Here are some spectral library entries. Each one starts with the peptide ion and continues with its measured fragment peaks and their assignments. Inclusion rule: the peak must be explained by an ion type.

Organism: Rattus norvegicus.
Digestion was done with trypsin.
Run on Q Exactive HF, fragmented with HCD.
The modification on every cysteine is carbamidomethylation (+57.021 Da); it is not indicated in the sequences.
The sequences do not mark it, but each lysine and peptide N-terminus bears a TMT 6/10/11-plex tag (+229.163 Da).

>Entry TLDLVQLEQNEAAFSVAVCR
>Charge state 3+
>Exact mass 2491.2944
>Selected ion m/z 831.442
#1 101.072 <26%> "imm. Q"
#2 120.081 <25%> "imm. F"
#3 175.120 <22%> "y1"
#4 226.082 <10%> "int NE-H2O"
#5 228.135 <9%> "int VQ"
#6 230.171 <27%> "cleaved tag"
#7 242.150 <7%> "int QL"
#8 243.109 <10%> "int QN"
#9 243.135 <11%> "int LE"
#10 244.093 <17%> "int NE"
#11 315.131 <8%> "int NEA"
#12 335.150 <23%> "y2"
#13 354.140 <8%> "int EQN-H2O"
#14 371.192 <10%> "int QLE"
#15 372.152 <14%> "int EQN"
#16 434.218 <17%> "y3"
#17 505.256 <35%> "y4"
#18 559.331 <34%> "b3"
#19 604.324 <18%> "y5"
#20 672.415 <79%> "b4"
#21 691.356 <48%> "y6"
#22 771.484 <90%> "b5"
#23 838.426 <57%> "y7"
#24 871.549 <9%> "a6"
#25 899.543 <100%> "b6"
#26 909.463 <57%> "y8"
#27 980.501 <59%> "y9"
#28 1012.628 <33%> "b7"
#29 1109.551 <19%> "y10"
#30 1141.670 <37%> "b8"
#31 1223.588 <26%> "y11"
#32 1269.720 <8%> "b9"
#33 1334.616 <8%> "y12-NH3"
#34 1351.652 <12%> "y12"
#35 1480.687 <8%> "y13"
//
Confidence in the match: 99%

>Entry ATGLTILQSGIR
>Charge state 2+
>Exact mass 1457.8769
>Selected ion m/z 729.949
#1 101.072 <11%> "imm. Q"
#2 158.094 <9%> "y1-NH3"
#3 175.119 <51%> "y1"
#4 230.170 <100%> "cleaved tag"
#5 273.212 <16%> "a1"
#6 301.208 <25%> "b1"
#7 402.260 <8%> "b2"
#8 572.365 <10%> "b4"
#9 673.406 <22%> "b5"
#10 720.948 <12%> "precursor-H2O++"
#11 721.442 <14%> "precursor-NH3++"
#12 786.495 <18%> "b6"
#13 887.537 <9%> "y8"
#14 899.583 <11%> "b7"
#15 1057.648 <10%> "y10"
#16 1158.689 <18%> "y11"
//
Confidence in the match: 99%

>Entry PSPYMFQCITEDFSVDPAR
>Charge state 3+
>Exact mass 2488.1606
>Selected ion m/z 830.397
#1 101.072 <6%> "imm. Q"
#2 104.053 <12%> "imm. M"
#3 120.081 <54%> "imm. F"
#4 133.043 <13%> "imm. C(cam)"
#5 136.076 <4%> "imm. Y"
#6 175.119 <15%> "y1"
#7 230.171 <10%> "cleaved tag"
#8 231.098 <4%> "int TE"
#9 246.128 <8%> "int CI-CO"
#10 274.122 <4%> "int CI"
#11 276.135 <16%> "int FQ"
#12 289.096 <3%> "int QC"
#13 325.197 <3%> "y3-H2O"
#14 326.182 <5%> "y3-NH3"
#15 343.210 <100%> "y3"
#16 346.123 <7%> "int TED"
#17 357.159 <7%> "int CIT-H2O"
#18 375.169 <4%> "int CIT"
#19 414.255 <10%> "b2"
#20 458.237 <19%> "y4"
#21 557.309 <8%> "y5"
#22 644.336 <18%> "y6"
#23 674.373 <35%> "b4"
#24 777.417 <10%> "a5"
#25 791.405 <20%> "y7"
#26 805.413 <65%> "b5"
#27 906.436 <18%> "y8"
#28 924.483 <5%> "a6"
#29 952.483 <29%> "b6"
#30 1035.475 <13%> "y9"
#31 1052.540 <4%> "a7"
#32 1080.541 <26%> "b7"
#33 1136.523 <35%> "y10"
#34 1240.571 <12%> "b8"
#35 1249.602 <9%> "y11"
#36 1353.653 <5%> "b9"
#37 1409.633 <7%> "y12"
//
Confidence in the match: 99%

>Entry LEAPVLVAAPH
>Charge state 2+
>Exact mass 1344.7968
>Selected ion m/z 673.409
#1 102.056 <16%> "imm. E"
#2 110.072 <41%> "imm. H"
#3 156.077 <58%> "y1"
#4 171.113 <5%> "int VA"
#5 197.128 <5%> "int PV"
#6 230.171 <59%> "cleaved tag"
#7 235.120 <62%> "y2-H2O"
#8 253.130 <100%> "y2"
#9 268.166 <6%> "int APV"
#10 315.261 <7%> "a1"
#11 324.167 <6%> "y3"
#12 343.256 <15%> "b1"
#13 395.204 <6%> "y4"
#14 472.297 <18%> "b2"
#15 543.334 <29%> "b3"
#16 739.456 <38%> "b5"
#17 852.542 <39%> "b6"
#18 951.613 <26%> "b7"
#19 1022.648 <33%> "b8"
#20 1093.681 <23%> "b9"
//
Confidence in the match: 99%